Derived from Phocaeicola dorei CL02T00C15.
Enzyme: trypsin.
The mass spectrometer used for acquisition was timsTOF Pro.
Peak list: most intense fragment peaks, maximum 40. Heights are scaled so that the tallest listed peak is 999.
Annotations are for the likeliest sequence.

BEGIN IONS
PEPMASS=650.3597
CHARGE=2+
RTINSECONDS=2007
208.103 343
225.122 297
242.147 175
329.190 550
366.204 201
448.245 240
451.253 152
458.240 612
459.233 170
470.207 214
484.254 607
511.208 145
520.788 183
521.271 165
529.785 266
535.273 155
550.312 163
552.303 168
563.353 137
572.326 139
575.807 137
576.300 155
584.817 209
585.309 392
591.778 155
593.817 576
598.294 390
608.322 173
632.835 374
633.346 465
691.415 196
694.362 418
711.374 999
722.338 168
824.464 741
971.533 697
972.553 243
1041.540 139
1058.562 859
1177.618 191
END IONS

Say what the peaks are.
| m/z | ion |
|---|---|
| 484.254 | y4 |
| 598.294 | y5 |
| 711.374 | y6 |
| 824.464 | y7 |
| 971.533 | y8 |
| 1058.562 | y9 |
| 529.785 | y9++ |
| 593.817 | y10++ |
| 242.147 | b2 |
| 694.362 | y6-NH3 |
| 1041.540 | y9-NH3 |
| 520.788 | y9-H2O++ |
| 521.271 | y9-NH3++ |
| 584.817 | y10-H2O++ |
| 585.309 | y10-NH3++ |
| 225.122 | b2-NH3 |
| 458.240 | b4-H2O |
| 459.233 | b4-NH3 |

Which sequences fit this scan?
LQSFIINHAEK - very high

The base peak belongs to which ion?
That peak, m/z 711.374, is y6: the last 6 residues (INHAEK), charge 1+.

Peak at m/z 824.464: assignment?
m/z 824.464 is labelled y7, which refers to the last 7 residues (IINHAEK), charge 1+.

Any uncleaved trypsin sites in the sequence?
The peptide contains none.